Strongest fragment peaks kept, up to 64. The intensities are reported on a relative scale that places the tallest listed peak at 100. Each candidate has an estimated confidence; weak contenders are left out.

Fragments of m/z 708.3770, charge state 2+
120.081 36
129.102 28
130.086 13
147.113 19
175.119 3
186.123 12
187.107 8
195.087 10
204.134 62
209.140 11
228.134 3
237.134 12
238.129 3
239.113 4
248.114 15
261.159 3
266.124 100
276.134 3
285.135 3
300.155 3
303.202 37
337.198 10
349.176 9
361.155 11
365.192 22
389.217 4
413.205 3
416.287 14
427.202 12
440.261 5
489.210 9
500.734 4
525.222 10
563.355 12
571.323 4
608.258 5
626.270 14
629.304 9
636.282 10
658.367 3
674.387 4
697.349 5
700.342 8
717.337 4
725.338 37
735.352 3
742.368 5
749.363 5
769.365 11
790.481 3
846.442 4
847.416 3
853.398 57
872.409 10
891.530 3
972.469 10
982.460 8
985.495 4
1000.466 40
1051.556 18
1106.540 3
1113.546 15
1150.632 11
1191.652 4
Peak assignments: {"147.113": "y1 +K", "204.134": "y2 +G", "303.202": "y3 +V", "416.287": "y4 +L", "563.355": "y5 +F", "790.481": "y7 +VQ", "891.530": "y8 +T", "1051.556": "y9 +C[Carbamidomethyl]", "1150.632": "y10 +V", "266.124": "b3 +AGH", "365.192": "b4 +V", "525.222": "b5 +C[Carbamidomethyl]", "626.270": "b6 +T", "725.338": "b7 +V", "853.398": "b8 +Q", "427.202": "b8(2+)", "1000.466": "b9 +F", "500.734": "b9(2+)", "1113.546": "b10 +L", "129.102": "y1-H2O", "130.086": "y1-NH3", "186.123": "y2-H2O", "187.107": "y2-NH3", "674.387": "y6-NH3", "248.114": "b3-H2O", "608.258": "b6-H2O", "982.460": "b9-H2O", "238.129": "a3", "337.198": "a4", "697.349": "a7", "972.469": "a9", "195.087": "internal GH", "209.140": "internal HV-CO", "228.134": "internal VQ", "237.134": "internal HV", "261.159": "internal FL", "276.134": "internal QF", "361.155": "internal VC[Carbamidomethyl]T", "389.217": "internal QFL", "489.210": "internal C[Carbamidomethyl]TVQ", "120.081": "imm(F)"}
Top candidate: AGHVC[Carbamidomethyl]TVQFLVGK (0.99)
PTMs: carbamidomethylation on C5
Error: +0.2 ppm
Share of listed intensity explained: 86%
Cleavages seen: 10 of 12
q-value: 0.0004
Measured neutral mass: 1414.739 Da
Residues whose order the peaks leave open: A1-H3
Probable co-eluting peptide: HTFSGVASVESSSGEAFHVGK, 3+, precursor 707.34. Ions: b2 239.113, y4 440.261, b6 629.304, y6 658.367, b7 700.342

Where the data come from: Proteins were proteolysed with trypsin. Spectra from Orbitrap Fusion.